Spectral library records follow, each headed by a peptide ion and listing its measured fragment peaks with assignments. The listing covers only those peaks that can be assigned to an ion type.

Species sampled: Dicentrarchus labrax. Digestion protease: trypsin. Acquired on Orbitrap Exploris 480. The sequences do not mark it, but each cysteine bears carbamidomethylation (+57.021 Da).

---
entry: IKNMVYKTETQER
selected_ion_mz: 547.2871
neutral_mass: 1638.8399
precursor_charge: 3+
msms:
- [136.076, 15, "Imm-Y"]
- [175.119, 71, "y1"]
- [218.096, 22, "NM-CO internal"]
- [242.186, 14, "b2"]
- [246.091, 39, "NM internal"]
- [287.134, 17, "y2-NH3"]
- [292.166, 15, "YK internal"]
- [304.161, 100, "y2"]
- [345.158, 32, "NMV internal"]
- [446.233, 11, "y7 2+"]
- [509.594, 19, "y12 3+"]
- [527.761, 16, "y8 2+"]
- [533.268, 27, "y4"]
- [577.294, 17, "y9 2+"]
- [642.817, 18, "y10 2+"]
- [662.311, 28, "y5"]
- [691.326, 11, "y11-NH3 2+"]
- [691.826, 11, "y11-NH3 2+ 13C"]
- [699.838, 64, "y11 2+"]
- [763.359, 84, "y6"]
- [763.885, 36, "y12 2+"]
- [891.454, 36, "y7"]
- [1054.517, 56, "y8"]
- [1153.576, 15, "y9"]
Confidence: 0.99

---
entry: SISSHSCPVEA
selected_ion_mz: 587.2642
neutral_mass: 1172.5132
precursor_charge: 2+
msms:
- [169.133, 42, "PV-CO internal"]
- [173.128, 90, "a2"]
- [197.129, 12, "PV internal"]
- [201.087, 100, "y2-H2O"]
- [201.122, 26, "b2"]
- [219.097, 12, "y2"]
- [312.132, 4, "SSH internal"]
- [326.172, 10, "PVE internal"]
- [380.155, 10, "b7 2+"]
- [399.164, 4, "SSHS internal"]
- [415.221, 6, "y4"]
- [419.677, 7, "b8-H2O 2+"]
- [428.685, 11, "b8 2+"]
- [484.252, 4, "a5"]
- [494.238, 4, "b5-H2O"]
- [512.246, 7, "b5"]
- [581.264, 6, "b6-H2O"]
- [599.281, 10, "b6"]
- [731.313, 9, "a7"]
- [741.298, 27, "b7-H2O"]
- [759.309, 60, "b7"]
- [856.358, 9, "b8"]
- [927.430, 11, "a9"]
- [937.428, 7, "b9-H2O"]
- [955.430, 34, "b9"]
- [973.402, 8, "y9"]
Confidence: 0.99

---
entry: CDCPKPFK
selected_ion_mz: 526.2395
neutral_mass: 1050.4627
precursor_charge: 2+
msms:
- [120.081, 6, "Imm-F"]
- [129.102, 67, "y1-H2O"]
- [130.086, 43, "y1-NH3"]
- [133.043, 90, "a1"]
- [147.113, 60, "y1"]
- [217.134, 15, "PF-CO internal"]
- [226.155, 73, "PK internal"]
- [245.128, 18, "PF internal"]
- [248.070, 13, "a2"]
- [276.065, 60, "b2"]
- [294.181, 25, "y2"]
- [373.223, 13, "y3-H2O"]
- [380.195, 8, "y6-NH3 2+"]
- [386.186, 17, "CPK internal"]
- [388.710, 12, "y6 2+"]
- [391.234, 100, "y3"]
- [408.100, 9, "a3"]
- [436.095, 43, "b3"]
- [470.278, 7, "PKPF internal"]
- [517.232, 11, "precursor-H2O 2+"]
- [517.727, 19, "precursor-NH3 2+"]
- [519.329, 14, "y4"]
- [616.382, 51, "y5"]
- [776.413, 39, "y6"]
- [877.369, 6, "a7"]
- [891.439, 21, "y7"]
- [905.363, 10, "b7"]
Confidence: 0.99